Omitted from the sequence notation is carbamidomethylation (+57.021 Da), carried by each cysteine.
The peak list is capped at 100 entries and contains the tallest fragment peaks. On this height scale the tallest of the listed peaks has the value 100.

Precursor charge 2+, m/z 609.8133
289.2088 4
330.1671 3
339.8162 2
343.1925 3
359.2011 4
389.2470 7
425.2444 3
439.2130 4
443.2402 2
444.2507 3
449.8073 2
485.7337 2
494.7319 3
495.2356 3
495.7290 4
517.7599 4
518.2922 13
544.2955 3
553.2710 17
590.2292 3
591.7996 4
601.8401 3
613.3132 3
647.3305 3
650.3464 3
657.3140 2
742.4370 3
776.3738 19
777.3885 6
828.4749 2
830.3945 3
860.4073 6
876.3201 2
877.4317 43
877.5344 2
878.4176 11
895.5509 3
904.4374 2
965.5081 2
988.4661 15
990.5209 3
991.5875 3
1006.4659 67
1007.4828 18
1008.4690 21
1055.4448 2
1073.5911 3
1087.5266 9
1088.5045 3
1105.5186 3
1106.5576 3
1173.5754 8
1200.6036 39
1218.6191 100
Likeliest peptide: LVETEEEK[+86.0368]R
Certainty: 85%
Close rivals: n/a
Mods: hydroxyisobutyrylation on K8; Precursor error: -1.6 ppm; Explained intensity: 63%; Backbone bonds with an ion: 7 of 8; Neutral mass: 1217.612 Da; Order taken from the database: K8-R9
Peak identities: 389.2470 y2 | 518.2922 y3 | 647.3305 y4 | 776.3738 y5 | 877.4317 y6 | 439.2130 y6^2 | 1006.4659 y7 | 1105.5186 y8 | 553.2710 y8^2 | 443.2402 b4 | 860.4073 y6-NH3 | 988.4661 y7-H2O | 494.7319 y7-H2O^2 | 1087.5266 y8-H2O | 1088.5045 y8-NH3 | 425.2444 b4-H2O | 1218.6191 precursor | 495.2356 y7-H2O^2 M+1

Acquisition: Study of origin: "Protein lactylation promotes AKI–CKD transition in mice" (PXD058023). Biological source: Mus musculus. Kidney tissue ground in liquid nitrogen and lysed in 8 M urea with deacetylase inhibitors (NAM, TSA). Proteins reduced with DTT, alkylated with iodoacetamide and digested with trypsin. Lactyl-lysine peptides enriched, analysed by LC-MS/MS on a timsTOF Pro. Sample details: material: kidney. Peptides were produced with trypsin as the protease. Tandem mass spectra were obtained on timsTOF Pro. Note that fragments of known charge are reported as if singly charged.